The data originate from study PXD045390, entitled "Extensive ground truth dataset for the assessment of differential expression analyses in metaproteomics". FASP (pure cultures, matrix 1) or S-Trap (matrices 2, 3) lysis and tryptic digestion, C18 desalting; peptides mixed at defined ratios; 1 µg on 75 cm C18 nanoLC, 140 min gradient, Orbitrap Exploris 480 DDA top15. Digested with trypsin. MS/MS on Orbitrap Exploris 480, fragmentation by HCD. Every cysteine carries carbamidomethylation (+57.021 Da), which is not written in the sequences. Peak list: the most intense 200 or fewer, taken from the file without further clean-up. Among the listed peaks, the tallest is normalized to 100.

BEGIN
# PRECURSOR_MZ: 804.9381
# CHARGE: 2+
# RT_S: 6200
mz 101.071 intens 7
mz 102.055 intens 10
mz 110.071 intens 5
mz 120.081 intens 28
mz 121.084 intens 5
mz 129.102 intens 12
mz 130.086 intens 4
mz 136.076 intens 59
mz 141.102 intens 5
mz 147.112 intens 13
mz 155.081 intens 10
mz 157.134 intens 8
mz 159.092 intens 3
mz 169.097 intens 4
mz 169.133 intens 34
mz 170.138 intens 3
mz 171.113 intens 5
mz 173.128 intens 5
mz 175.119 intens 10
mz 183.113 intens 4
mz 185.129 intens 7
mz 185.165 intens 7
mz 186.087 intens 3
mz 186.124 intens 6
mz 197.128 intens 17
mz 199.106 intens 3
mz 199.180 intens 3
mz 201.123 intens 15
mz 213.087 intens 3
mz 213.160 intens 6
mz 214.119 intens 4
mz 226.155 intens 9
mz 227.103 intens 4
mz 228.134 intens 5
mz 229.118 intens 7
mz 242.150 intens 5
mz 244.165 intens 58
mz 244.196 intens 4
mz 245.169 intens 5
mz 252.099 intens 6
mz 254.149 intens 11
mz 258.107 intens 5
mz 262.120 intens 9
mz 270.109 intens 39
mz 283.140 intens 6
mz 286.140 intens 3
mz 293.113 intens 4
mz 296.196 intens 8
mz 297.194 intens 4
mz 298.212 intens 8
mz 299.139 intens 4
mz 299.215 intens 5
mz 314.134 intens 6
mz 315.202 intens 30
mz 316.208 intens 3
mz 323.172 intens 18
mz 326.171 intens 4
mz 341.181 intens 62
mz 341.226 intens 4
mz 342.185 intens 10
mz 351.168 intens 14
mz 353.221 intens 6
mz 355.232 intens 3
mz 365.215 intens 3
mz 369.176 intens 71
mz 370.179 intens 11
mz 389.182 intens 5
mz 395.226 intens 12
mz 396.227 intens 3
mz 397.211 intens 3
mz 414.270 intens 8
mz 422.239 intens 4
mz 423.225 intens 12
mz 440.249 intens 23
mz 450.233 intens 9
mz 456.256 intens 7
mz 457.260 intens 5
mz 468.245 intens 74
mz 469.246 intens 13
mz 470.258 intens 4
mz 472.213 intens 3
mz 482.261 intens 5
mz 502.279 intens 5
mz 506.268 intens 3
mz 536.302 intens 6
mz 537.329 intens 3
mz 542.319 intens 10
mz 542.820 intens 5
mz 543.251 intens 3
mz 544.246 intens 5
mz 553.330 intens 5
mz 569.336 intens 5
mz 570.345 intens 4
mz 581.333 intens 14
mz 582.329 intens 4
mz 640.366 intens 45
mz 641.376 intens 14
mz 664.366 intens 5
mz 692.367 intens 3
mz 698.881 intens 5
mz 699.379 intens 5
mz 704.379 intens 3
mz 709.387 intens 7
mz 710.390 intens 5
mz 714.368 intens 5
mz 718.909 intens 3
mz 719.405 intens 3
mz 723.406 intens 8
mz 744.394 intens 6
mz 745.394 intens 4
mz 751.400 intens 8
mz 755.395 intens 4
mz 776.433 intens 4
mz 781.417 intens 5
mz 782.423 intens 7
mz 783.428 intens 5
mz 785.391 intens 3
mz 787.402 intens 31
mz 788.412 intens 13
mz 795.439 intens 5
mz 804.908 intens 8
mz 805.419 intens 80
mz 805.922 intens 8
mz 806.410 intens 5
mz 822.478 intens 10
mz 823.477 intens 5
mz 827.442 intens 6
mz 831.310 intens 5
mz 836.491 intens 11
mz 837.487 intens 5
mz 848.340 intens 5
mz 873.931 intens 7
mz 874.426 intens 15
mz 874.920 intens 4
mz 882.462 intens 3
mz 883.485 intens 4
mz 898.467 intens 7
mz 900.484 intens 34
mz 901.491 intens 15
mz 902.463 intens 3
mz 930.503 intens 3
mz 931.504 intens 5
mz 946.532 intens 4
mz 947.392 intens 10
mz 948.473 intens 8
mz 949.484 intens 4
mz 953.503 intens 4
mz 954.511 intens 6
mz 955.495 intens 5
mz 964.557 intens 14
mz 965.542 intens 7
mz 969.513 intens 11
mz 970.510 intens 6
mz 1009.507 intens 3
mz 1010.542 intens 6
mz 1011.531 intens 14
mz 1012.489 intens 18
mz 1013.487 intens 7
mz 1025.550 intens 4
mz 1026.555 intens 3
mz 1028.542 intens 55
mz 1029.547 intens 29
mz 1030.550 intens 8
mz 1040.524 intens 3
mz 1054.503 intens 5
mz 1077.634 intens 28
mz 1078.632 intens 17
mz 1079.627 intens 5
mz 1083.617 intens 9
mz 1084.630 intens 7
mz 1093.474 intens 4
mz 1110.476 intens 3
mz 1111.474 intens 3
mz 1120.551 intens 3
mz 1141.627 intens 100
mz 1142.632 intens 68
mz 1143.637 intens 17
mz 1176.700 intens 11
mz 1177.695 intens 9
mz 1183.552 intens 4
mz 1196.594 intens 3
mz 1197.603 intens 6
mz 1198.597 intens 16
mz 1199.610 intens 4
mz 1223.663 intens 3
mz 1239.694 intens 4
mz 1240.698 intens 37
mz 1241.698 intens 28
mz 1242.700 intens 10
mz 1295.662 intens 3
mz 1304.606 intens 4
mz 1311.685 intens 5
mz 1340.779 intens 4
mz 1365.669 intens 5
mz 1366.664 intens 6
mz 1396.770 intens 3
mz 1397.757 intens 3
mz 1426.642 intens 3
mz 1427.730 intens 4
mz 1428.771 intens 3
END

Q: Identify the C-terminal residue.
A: Lysine, written K.

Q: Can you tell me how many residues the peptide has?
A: Residues: 15.

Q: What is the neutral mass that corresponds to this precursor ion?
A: A neutral mass of 1607.862 Da follows from (m/z − 1.00728) × 2.

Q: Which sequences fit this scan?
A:
- DGPVVIQLM[+15.9949]PEVAPK: 99%

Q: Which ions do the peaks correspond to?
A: 101.071: imm(Q), 102.055: imm(E), 129.102: y1-H2O, 130.086: y1-NH3, 141.102: int AP-CO, 147.112: y1, 155.081: int GP, 169.097: int AP, 169.133: int PV-CO, 170.138: int PV-CO M+1, 171.113: int VA, 185.165: int VI-CO, 197.128: int PV, 199.106: int PE-CO, 201.123: int EV-CO, 213.160: int VI, 226.155: y2-H2O, 227.103: int PE, 229.118: int EV, 242.150: int IQ, 244.165: y2, 245.169: y2 M+1, 252.099: b3-H2O, 254.149: int GPV, 270.109: b3, 296.196: int PVV, 297.194: y3-H2O, 315.202: y3, 316.208: y3 M+1, 326.171: int PEV, 341.181: a4, 342.185: a4 M+1, 351.168: b4-H2O, 355.232: int IQL, 369.176: b4, 370.179: b4 M+1, 389.182: int QLM[+15.9949], 414.270: y4, 440.249: a5, 450.233: b5-H2O, 468.245: b5, 469.246: b5 M+1, 553.330: a6, 581.333: b6, 640.366: y6, 692.367: b7-NH3, 709.387: b7, 710.390: b7 M+1, 718.909: y13²⁺, 719.405: y13²⁺ M+1, 723.406: y7-CH4SO, 787.402: y7, 788.412: y7 M+1, 822.478: b8, 823.477: b8 M+1, 836.491: y8-CH4SO, 900.484: y8, 901.491: y8 M+1, 969.513: b9, 970.510: b9 M+1, 1010.542: y9-H2O, 1028.542: y9, 1029.547: y9 M+1, 1030.550: y9 M+2, 1077.634: y10-CH4SO, 1078.632: y10-CH4SO M+1, 1079.627: y10-CH4SO M+2, 1141.627: y10, 1142.632: y10 M+1, 1143.637: y10 M+2, 1176.700: y11-CH4SO, 1177.695: y11-CH4SO M+1, 1223.663: y11-NH3, 1240.698: y11, 1241.698: y11 M+1, 1242.700: y11 M+2
Further peaks fit a co-eluting peptide: LALLGDAATPDLPPSR, charge 2, m/z 803.94; its peaks: 175.119: y1, 185.129: b2, 298.212: b3, 456.256: y4, 569.336: y5, 781.417: y7, 882.462: y8, 953.503: y9, 1196.594: y12